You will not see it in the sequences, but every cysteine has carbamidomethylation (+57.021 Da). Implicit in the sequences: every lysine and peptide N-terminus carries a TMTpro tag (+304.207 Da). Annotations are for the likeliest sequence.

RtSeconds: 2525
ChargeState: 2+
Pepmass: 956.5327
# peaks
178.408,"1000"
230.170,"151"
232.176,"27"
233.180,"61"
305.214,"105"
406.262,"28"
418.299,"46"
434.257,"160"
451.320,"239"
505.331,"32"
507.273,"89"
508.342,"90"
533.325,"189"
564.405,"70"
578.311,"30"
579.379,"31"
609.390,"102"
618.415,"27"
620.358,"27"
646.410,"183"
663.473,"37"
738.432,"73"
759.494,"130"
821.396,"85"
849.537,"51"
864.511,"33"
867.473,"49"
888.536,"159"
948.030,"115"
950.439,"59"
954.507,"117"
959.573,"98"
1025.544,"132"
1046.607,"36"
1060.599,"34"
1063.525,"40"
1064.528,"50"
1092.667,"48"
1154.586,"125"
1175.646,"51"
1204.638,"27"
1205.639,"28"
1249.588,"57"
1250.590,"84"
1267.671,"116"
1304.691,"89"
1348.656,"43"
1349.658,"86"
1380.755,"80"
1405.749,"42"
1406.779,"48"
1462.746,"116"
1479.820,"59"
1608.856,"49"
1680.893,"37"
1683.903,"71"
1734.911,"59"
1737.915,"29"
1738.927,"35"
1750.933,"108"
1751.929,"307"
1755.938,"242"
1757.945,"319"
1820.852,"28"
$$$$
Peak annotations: {"y1 +K": 451.320, "y2 +I": 564.405, "y3 +V": 663.473, "y5 +GE": 849.537, "b2 +SD": 507.273, "b3 +A": 578.311, "b6 +GAD": 821.396, "b7 +E": 950.439, "b8 +L": 1063.525, "b10 +GE": 1249.588, "b11 +V": 1348.656, "whole tag": 305.214, "b8 iso1": 1064.528, "b10 iso1": 1250.590}
Best hit: SDAGADELGEVIK
Probability: 90%
Elemental formula: C70[13C]14H140N16[15N]4O29
Mass error: +3.3 ppm
Share of listed intensity explained: 16%
From protein: Protein SET (SET, Q01105)
Location: 210-222
Organism: Homo sapiens
Precursor neutral mass: 1911.051 Da
Peptide ends: one end was not made by the enzyme

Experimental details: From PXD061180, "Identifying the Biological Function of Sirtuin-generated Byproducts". The sample material stems from Homo sapiens. Recorded for this sample: strain: HCT116; material: cell lysate; extract: soluble fraction after 48-58 °C heat gradient; multiplexed treatments: water control, O-acetyl-ADP-ribose, ADP-ribose, nicotinamide, NAD, AMP (1 mM each). The sample was digested using trypsin. Instrument: Orbitrap Fusion Lumos (fragmentation by HCD).